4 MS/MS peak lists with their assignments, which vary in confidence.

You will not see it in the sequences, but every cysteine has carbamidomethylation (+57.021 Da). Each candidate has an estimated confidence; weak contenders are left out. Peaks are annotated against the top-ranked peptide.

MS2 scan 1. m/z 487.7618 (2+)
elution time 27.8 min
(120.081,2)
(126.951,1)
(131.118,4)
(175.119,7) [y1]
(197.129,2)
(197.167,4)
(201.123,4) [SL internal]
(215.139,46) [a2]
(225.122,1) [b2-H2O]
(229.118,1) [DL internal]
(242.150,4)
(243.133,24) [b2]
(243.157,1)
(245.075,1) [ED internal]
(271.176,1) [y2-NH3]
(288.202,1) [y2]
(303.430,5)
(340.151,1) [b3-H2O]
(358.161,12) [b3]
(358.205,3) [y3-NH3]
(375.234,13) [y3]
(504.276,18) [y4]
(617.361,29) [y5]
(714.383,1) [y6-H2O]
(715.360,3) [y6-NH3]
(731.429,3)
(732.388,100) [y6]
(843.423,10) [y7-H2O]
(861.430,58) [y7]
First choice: IEDLESLR
How sure: secure, 99%
PTMs: none
Mass error: +1.0 ppm
Matched intensity: 93%
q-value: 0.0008
From protein: Lamin-B1 (LMNB1, A0A2B4T224)
Protein's organism: Stylophora pistillata

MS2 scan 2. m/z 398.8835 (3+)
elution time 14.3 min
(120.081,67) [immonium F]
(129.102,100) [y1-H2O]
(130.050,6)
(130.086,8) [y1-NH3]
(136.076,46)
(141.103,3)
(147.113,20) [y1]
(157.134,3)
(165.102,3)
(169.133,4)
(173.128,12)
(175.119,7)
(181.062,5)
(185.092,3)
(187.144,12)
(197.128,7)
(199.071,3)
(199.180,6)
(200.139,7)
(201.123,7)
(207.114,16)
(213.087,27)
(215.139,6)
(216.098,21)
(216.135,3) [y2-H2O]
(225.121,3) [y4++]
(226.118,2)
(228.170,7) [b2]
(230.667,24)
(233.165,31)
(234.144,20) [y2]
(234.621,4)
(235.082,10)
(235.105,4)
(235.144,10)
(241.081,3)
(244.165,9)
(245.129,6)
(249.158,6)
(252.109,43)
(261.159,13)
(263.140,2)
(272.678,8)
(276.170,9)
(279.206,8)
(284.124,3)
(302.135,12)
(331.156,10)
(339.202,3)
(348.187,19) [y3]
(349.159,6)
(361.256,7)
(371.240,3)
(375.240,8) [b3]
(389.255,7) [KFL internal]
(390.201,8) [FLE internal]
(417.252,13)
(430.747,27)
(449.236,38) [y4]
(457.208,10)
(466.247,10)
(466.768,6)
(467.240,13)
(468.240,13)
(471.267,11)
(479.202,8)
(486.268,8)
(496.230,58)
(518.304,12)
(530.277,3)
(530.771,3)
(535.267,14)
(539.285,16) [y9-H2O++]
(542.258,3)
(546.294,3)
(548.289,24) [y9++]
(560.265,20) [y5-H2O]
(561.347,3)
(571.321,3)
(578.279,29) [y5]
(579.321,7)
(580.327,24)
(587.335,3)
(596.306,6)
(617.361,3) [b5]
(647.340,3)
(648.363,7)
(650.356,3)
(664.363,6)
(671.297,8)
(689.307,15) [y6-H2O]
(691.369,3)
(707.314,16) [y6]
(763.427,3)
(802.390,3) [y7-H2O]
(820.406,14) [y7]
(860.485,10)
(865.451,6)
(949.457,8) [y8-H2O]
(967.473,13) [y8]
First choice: VKFLEETNSK
How sure: secure, 99%
PTMs: none
Mass error: -0.4 ppm
Matched intensity: 39%
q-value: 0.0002
From protein: Lamin-B1 (LMNB1, A0A2B4T224)
Protein's organism: Stylophora pistillata

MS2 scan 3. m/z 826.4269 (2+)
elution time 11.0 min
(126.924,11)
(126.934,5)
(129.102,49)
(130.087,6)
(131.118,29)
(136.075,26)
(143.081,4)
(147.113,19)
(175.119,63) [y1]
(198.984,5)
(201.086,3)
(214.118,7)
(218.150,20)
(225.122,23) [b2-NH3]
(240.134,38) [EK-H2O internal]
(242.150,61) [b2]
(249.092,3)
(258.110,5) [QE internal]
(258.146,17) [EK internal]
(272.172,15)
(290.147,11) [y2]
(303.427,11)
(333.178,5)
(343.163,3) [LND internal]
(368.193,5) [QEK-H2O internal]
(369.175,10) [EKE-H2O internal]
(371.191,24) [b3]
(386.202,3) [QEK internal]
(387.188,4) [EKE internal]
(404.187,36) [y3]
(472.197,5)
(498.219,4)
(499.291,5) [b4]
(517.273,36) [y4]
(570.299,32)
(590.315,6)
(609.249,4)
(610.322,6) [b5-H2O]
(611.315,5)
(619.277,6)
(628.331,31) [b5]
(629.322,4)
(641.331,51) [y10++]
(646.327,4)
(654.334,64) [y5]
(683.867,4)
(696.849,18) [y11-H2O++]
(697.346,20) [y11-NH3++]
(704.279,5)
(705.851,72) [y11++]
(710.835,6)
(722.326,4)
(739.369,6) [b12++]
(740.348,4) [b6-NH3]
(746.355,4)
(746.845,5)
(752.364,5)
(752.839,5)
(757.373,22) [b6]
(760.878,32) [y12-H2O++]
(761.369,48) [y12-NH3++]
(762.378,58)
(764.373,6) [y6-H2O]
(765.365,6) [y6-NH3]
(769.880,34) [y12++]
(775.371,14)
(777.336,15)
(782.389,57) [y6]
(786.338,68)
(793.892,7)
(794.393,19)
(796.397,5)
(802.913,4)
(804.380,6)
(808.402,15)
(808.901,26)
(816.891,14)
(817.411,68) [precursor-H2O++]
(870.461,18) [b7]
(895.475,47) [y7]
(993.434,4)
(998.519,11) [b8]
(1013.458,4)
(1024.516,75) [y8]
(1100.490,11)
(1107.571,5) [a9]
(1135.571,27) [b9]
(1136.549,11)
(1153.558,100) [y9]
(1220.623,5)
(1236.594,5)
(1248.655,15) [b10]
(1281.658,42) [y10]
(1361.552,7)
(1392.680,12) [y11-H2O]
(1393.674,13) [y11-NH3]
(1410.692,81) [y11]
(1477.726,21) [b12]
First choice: LQEKEELQHLNDR
How sure: uncertain, 50%
Close rivals: IQEKEELQHLNDR (uncertain, 50%)

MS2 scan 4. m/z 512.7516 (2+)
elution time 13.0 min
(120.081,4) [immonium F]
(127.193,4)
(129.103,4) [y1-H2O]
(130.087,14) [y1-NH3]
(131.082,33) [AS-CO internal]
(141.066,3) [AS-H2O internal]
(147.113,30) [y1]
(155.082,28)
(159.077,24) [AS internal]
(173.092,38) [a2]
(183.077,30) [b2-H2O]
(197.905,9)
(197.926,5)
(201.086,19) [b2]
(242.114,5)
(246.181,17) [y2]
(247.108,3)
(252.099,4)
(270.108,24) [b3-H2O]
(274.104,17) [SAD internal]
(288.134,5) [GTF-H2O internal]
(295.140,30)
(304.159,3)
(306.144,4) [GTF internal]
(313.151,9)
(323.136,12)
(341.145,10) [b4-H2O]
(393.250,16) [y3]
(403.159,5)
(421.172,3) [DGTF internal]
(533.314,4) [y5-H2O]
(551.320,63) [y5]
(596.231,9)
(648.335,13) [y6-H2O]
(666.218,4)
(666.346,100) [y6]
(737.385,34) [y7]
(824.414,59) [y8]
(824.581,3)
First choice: EASADGTFVK
How sure: secure, 99%
PTMs: none
Mass error: +1.3 ppm
Matched intensity: 81%
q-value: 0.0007
From protein: Lamin-B1 (LMNB1, A0A2B4T224)
Protein's organism: Stylophora pistillata

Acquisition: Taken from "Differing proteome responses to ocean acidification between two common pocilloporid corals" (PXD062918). Species of origin: Stylophora pistillata. The study asks how two pocilloporid corals, Stylophora pistillata and Pocillopora damicornis, adjust their proteomes to ocean acidification. Colonies were kept for about two months in seawater at control (~480 ppm), moderate (~940 ppm) or high (~2800 ppm) pCO2, and whole-body tissue was analysed by label-free quantitative proteomics with three or more replicates per species and treatment. Enzyme used for proteolysis: trypsin. Fragmentation was carried out by HCD.